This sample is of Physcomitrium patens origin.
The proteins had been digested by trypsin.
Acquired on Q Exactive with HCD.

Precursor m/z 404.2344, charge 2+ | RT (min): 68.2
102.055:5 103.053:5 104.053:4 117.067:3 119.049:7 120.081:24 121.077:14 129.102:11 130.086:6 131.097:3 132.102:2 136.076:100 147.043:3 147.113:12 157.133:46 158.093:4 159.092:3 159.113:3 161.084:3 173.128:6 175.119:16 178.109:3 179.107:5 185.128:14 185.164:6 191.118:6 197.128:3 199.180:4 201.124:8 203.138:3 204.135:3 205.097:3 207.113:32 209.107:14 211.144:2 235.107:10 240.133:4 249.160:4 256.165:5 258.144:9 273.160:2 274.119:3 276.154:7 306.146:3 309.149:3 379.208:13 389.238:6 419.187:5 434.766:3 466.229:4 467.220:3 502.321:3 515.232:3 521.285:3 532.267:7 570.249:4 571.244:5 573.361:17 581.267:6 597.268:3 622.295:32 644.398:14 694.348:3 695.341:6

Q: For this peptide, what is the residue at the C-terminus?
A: K, that is, lysine.

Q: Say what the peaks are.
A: 147.11 = y(1), 276.15 = y(2), 389.24 = y(3), 502.32 = y(4), 573.36 = y(5), 644.40 = y(6), 235.11 = b(2), 306.15 = b(3), 129.10 = y(1)-H2O, 130.09 = y(1)-NH3, 258.14 = y(2)-H2O, 207.11 = a(2), 256.17 = internal AAL, 102.06 = imm(E), 136.08 = imm(Y)

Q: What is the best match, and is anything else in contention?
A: YAALIEK, probability 99%

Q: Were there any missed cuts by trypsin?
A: No, none.

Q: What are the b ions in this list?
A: b2 and b3.

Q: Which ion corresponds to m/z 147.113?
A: The signal at m/z 147.113 corresponds to y(1), namely the last residue (K), charge 1+.